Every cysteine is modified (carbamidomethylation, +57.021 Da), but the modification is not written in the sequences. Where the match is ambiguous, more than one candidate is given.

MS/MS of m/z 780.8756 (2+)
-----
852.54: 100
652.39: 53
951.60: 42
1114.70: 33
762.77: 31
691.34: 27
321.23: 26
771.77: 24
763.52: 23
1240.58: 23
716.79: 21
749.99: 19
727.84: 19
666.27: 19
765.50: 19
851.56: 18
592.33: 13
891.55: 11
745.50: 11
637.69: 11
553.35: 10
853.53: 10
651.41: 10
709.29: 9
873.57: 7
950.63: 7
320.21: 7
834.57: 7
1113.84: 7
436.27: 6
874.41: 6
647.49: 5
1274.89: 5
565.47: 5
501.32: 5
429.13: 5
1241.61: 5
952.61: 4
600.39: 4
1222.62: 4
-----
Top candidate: AGTGCYVSISEDK[Label:13C(6)15N(2)]R[Label:13C(6)15N(4)] (0.99)
Molecular formula: C51[13C]12H103N13[15N]6O24S | Theoretical neutral mass: 1559.7369 Da | Intensity explained: 71% | Bonds covered: 11 of 13 | Precursor neutral mass: 1559.737 Da
Peaks accounted for:
- 321.23: y2
- 429.13: b5-H2O
- 436.27: y3
- 565.47: y4
- 592.33: b6-H2O
- 652.39: y5
- 666.27: y11++
- 691.34: b7-H2O
- 709.29: b7
- 716.79: y12++
- 745.50: y13++
- 765.50: y6
- 771.77: prec-H2O++
- 834.57: y7-H2O
- 852.54: y7
- 853.53: y7 13C
- 891.55: b9-H2O
- 951.60: y8
- 952.61: y8 13C
- 1114.70: y9
- 1222.62: b12-H2O
- 1240.58: b12
- 1241.61: b12 13C

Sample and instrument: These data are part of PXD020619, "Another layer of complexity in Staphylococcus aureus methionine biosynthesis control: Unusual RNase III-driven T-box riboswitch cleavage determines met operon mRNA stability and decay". Origin (species): Staphylococcus aureus subsp. aureus str. Newman. Conditions of this sample: strain: Newman; material: cells; medium: chemically defined medium without methionine; treatment: methionine addition after methionine deprivation; dose: 10 mM methionine. Peptides were generated by digestion with trypsin. Fragments were measured at unit resolution, so match them within 0.5 m/z.